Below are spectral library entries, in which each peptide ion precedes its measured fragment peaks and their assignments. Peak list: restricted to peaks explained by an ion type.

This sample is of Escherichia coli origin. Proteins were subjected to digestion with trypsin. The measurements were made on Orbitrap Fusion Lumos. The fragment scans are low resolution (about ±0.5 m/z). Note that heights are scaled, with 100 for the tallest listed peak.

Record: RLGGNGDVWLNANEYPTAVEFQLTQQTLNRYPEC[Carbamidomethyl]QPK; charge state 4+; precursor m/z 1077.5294
159.09 39 Imm-W
226.07 21 y2-H2O
242.22 19 a2
244.15 36 y2
252.06 13 b2-H2O
270.11 20 b2
299.16 11 a3
327.19 7 b3
336.06 7 b7++
372.06 13 y3
481.15 8 b5-NH3
498.26 29 b5
514.18 7 y4-H2O
532.27 7 y4
555.16 9 b6
627.44 8 b12++
653.31 13 b7-NH3 or y10++
670.26 100 b7
741.32 8 a8 or y6-NH3
752.26 7 b8-NH3
758.24 13 y6
769.25 41 b8
955.39 42 b9
956.41 32 b9 13C
1040.54 27 a10
1068.49 15 b10
1182.60 7 b11
1191.47 9 y9
1325.03 8 y22++
1405.54 13 y11
1496.59 29 b14
1533.64 7 y12
1558.71 9 b28++
1762.84 9 y14
2279.99 10 y18
Probability correct: 0.99

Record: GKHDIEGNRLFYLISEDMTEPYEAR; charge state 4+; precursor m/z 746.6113
169.06 7 b2-NH3
175.14 21 y1
229.11 11 y2-NH3
246.14 29 y2
295.23 10 a3
318.27 21 y5++
375.12 10 y3
420.28 8 b4-H2O
438.26 6 b4
538.26 15 y4
539.29 6 y4 13C
634.18 9 b11++
635.29 100 y5
636.32 38 y5 13C
680.38 6 b6
715.80 13 b12++
764.39 14 y6
772.81 18 b13++
859.34 6 y14++
865.43 26 y7
866.34 11 y7 13C
996.36 11 y8
1094.42 6 y9-NH3
Probability correct: 0.99

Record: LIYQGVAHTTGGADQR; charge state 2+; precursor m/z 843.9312
175.06 34 y1
199.23 34 a2
209.14 16 b2-H2O
227.15 16 b2
285.11 28 y2-H2O
303.15 100 y2
372.17 35 b3-H2O
401.14 9 y3-NH3
500.23 6 b4-H2O
528.20 38 y5-H2O
704.22 12 y7
805.36 25 y8
806.29 8 y8 13C
942.32 19 y9
943.16 7 y9 13C
1013.38 17 y10
1014.25 10 y10 13C
1169.42 20 y12
1460.57 6 y14
Probability correct: 0.99

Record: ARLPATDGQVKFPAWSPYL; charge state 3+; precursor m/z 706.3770
159.10 79 Imm-W
171.10 31 b3++
200.05 18 a2
211.08 42 b2-NH3
228.13 35 b2
295.17 100 y2
313.21 38 a3
392.15 68 y3
479.21 18 y4
509.29 38 b5
610.26 15 b6
642.70 45 b12++
726.87 22 b14++
910.41 64 b9
911.36 24 b9 13C
Probability correct: 0.99

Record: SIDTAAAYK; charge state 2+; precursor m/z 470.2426
129.13 27 y1-H2O
136.14 28 Imm-Y
147.08 14 y1
173.10 100 a2
183.12 4 b2-H2O
201.14 12 b2
288.05 9 a3
310.25 19 y2
381.24 12 y3
382.12 4 y3 13C
452.27 12 y4
453.24 5 y4 13C
739.24 13 y7
740.30 6 y7 13C
Probability correct: 0.99